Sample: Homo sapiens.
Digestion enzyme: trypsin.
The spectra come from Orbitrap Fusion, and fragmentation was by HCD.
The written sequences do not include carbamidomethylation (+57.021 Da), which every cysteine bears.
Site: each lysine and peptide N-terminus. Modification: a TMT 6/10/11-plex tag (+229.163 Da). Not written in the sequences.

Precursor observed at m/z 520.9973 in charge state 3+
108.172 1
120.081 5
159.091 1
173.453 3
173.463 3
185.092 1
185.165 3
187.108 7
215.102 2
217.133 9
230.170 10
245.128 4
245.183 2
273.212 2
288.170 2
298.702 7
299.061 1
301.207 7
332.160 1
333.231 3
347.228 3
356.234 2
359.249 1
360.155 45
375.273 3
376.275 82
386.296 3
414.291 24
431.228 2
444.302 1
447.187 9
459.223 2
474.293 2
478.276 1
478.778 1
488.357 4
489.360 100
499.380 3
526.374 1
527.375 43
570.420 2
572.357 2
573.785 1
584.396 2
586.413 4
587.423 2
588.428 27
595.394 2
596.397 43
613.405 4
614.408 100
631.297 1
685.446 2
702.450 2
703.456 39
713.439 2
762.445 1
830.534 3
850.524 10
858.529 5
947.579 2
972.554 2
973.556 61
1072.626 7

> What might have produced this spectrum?
ALISPFDVIK
Match probability: 0.99

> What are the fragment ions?
immonium F at 120.081 | int. SP at 185.092 | int. DV-CO at 187.108 | int. DV at 215.102 | int. PF-CO at 217.133 | cleaved tag at 230.170 | int. PF at 245.128 | y2++ at 245.183 | a1 at 273.212 | b1 at 301.207 | int. SPF at 332.160 | y1-NH3 at 359.249 | int. PFD at 360.155 | y1 at 376.275 | a2 at 386.296 | b2 at 414.291 | int. SPFD at 447.187 | int. PFDV at 459.223 | y6++ at 474.293 | y2 at 489.360 | a3 at 499.380 | b3 at 527.375 | y3-H2O at 570.420 | a4 at 586.413 | y3 at 588.428 | b4-H2O at 596.397 | b4 at 614.408 | y4-H2O at 685.446 | y4 at 703.456 | a6 at 830.534 | y5 at 850.524 | b6 at 858.529 | y6 at 947.579 | b7 at 973.556 | b8 at 1072.626

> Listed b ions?
b1, b2, b3, b4, b6, b7 and b8.